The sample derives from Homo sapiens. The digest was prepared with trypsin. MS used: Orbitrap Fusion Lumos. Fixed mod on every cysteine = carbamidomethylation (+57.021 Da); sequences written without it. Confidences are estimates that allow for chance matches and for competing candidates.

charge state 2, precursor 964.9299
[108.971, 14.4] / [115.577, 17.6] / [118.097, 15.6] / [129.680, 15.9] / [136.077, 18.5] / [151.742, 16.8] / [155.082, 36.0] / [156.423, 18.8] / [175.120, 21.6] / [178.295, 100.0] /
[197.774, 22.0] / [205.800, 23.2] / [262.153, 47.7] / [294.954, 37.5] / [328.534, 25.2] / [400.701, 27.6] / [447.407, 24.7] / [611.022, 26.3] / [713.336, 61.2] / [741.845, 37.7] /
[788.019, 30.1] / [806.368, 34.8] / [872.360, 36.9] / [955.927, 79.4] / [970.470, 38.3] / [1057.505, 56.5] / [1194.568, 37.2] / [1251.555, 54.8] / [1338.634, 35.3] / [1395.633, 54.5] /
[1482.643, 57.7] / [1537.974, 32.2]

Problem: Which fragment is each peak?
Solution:
136.077  imm(Y)
155.082  b(2)
175.120  y(1)
262.153  y(2)
713.336  y(6)
741.845  y(15)^2
806.368  y(16)^2
872.360  b(9)
955.927  precursor-H2O^2
970.470  y(9)
1057.505  y(10)
1194.568  y(11)
1338.634  y(13)
1395.633  y(14)

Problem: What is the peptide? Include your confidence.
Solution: GPYESGSGHSSGLGHQESR
Confidence in the match: secure

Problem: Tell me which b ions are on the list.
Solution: b2 and b9.

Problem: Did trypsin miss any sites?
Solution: No missed cleavages.

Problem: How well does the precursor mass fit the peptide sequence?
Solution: The calculated value is m/z 964.9277, and the resulting error is +2.3 ppm.

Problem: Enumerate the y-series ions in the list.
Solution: y1, y2, y6, y9, y10, y11, y13, y14, y15 and y16.